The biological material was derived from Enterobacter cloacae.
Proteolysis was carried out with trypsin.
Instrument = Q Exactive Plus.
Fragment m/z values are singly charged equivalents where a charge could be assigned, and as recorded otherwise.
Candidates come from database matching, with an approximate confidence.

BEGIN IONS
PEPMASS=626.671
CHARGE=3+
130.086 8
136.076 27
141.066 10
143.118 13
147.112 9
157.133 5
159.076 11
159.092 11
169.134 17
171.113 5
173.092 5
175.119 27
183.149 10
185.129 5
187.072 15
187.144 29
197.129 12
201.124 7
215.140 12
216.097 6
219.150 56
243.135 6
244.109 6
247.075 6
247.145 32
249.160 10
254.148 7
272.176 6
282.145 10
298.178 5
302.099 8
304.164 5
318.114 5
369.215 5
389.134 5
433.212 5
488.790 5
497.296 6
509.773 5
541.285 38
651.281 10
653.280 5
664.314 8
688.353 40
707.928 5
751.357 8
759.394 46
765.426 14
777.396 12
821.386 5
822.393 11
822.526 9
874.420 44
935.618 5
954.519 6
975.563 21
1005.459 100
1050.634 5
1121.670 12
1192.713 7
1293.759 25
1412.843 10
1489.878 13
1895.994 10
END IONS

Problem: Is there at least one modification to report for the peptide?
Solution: No reportable modification.

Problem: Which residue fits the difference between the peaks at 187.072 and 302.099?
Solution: Observed 115.027, residue mass 115.027, matched to aspartate (D).

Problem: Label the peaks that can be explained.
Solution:
130.086	y1-NH3
147.112	y1
159.076	a2
187.072	b2
187.144	y3 2+
302.099	b3
389.134	b4
822.526	y8
935.618	y9
1050.634	y10
1121.670	y11
1192.713	y12
1293.759	y13
1489.878	y15

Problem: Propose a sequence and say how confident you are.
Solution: ADDSPVTAADIAAHAVILK
Match probability: 99%